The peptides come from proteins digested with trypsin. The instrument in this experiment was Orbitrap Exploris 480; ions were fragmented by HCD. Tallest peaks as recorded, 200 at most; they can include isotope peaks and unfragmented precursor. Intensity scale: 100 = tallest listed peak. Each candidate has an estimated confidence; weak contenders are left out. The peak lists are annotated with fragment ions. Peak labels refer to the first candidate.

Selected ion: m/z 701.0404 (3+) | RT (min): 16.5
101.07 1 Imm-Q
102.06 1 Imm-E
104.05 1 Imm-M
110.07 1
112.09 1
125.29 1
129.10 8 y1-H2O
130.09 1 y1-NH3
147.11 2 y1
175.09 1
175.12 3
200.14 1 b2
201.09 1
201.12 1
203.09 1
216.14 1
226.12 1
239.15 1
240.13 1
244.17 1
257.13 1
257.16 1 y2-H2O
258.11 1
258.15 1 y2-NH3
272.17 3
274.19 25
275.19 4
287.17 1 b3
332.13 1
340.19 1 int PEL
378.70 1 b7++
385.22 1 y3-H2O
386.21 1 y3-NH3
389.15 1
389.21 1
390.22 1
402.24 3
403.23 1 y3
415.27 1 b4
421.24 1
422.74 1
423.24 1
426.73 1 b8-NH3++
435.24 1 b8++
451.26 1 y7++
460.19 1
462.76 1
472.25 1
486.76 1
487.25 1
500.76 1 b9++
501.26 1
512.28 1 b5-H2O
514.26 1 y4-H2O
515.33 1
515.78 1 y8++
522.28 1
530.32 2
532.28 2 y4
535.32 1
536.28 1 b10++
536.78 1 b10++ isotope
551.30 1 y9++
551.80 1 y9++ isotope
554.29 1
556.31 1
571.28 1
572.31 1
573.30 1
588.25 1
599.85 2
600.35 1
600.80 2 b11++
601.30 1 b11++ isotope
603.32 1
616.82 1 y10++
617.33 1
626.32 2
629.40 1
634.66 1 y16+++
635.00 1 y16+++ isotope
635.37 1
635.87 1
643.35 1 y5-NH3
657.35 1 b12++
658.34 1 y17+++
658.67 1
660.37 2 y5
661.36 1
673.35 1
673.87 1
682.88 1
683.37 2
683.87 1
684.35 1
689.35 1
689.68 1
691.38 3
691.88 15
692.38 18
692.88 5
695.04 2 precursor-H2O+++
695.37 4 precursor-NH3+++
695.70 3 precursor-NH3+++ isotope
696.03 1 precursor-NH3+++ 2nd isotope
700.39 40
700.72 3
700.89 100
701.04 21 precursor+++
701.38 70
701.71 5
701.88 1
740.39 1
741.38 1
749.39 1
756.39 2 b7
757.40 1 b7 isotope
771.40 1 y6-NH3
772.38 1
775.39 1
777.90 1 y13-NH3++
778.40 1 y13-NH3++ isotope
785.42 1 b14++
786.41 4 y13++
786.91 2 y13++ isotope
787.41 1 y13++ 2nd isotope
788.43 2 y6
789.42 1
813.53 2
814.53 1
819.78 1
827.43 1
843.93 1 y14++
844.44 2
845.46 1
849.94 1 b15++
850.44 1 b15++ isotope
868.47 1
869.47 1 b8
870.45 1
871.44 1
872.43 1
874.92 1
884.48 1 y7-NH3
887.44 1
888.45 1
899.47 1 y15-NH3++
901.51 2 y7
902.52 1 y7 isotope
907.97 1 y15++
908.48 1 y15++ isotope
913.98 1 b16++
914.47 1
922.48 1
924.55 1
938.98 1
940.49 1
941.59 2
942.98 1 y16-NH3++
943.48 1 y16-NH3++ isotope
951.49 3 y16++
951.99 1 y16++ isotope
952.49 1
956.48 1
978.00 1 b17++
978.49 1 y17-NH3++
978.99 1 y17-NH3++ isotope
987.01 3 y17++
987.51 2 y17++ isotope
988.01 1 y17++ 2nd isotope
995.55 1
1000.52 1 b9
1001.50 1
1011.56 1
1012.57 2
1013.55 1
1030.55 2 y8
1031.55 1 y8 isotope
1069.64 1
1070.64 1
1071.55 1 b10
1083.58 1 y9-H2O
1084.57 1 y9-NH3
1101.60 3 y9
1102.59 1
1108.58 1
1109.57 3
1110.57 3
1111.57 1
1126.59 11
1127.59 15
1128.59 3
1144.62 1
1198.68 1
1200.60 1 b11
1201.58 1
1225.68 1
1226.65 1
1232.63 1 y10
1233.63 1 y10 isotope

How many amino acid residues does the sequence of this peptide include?
Peptide length = 18 residues.

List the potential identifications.
KASKDPELMAELQKEQQK
Probability correct: 99%
Apparently also in the isolation window: MAEGAQLAVKPSAK [z=2] - b2 203.09, b3 332.13, b5 460.19, b6 588.25, y6 629.40, y8 813.53, b9 871.44, y9 941.59, y11 1069.64, y12 1198.68